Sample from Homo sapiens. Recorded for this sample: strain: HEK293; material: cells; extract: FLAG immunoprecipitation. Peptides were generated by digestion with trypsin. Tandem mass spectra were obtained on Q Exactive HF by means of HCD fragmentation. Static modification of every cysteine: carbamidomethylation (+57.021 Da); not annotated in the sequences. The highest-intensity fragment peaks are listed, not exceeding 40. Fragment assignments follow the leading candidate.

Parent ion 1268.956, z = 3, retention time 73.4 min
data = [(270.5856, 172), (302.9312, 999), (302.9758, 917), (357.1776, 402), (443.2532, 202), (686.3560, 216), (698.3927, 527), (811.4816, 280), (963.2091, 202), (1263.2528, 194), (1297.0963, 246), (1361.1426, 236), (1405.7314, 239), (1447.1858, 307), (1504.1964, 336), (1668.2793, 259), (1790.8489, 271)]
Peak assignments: [(698.39, "y7"), (811.48, "y8 +L"), (1790.85, "y17"), (1297.10, "y25++"), (1361.14, "y27++ +GA"), (1447.19, "y29++ +AT"), (1668.28, "y33++"), (357.18, "b3 +LQD"), (1263.25, "prec-NH3+++"), (443.25, "internal ISEL")]
Assignment: LQDISELLATGAGLSESEAEPDGDHN[Deamidated]ITELPQAVAGR (45%)